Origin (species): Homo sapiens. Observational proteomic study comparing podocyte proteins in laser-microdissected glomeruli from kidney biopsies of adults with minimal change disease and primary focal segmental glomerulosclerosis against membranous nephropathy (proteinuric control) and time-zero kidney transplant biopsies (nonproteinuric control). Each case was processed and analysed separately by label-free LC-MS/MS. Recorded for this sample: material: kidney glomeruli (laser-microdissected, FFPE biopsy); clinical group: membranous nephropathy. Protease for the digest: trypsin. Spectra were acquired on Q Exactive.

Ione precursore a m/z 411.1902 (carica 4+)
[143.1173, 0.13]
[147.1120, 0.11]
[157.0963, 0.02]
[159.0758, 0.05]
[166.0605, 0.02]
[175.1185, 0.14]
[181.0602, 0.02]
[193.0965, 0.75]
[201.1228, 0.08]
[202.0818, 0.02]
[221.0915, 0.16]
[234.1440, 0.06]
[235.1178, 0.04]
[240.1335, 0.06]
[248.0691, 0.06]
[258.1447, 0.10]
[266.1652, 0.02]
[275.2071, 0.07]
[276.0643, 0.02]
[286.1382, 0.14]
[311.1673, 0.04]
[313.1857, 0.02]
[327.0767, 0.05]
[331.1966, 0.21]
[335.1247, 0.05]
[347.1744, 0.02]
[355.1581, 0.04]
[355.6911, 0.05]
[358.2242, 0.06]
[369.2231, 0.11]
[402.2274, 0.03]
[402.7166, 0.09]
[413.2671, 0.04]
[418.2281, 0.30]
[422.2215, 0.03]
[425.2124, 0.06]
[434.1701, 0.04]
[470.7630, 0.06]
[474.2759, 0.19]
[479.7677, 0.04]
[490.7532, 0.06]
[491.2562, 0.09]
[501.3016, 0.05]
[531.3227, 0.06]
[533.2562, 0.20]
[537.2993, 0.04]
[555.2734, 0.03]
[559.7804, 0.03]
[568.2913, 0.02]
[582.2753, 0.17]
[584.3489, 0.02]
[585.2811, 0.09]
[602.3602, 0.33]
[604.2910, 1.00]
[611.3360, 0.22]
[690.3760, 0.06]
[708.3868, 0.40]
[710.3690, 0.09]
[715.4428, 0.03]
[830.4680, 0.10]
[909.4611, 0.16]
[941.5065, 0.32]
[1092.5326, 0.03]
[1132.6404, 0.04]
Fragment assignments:
708.3868  y6
611.3360  y5
474.2759  y4
909.4611  y8
175.1185  y1
286.1382  b3
258.1447  a3
490.7532  y9++
355.1581  b4-H2O
555.2734  y10++
Peptide call: DGISC[Carbamidomethyl]EASNPHGNKR (0.99)
Mods: carbamidomethylation on C5; Mass error: -0.5 ppm; Bonds covered: 8 of 14; Observed mass: 1640.732 Da; Order not fixed by the main ion series: D1-I3, S4-C5, S8-N9, G12-K14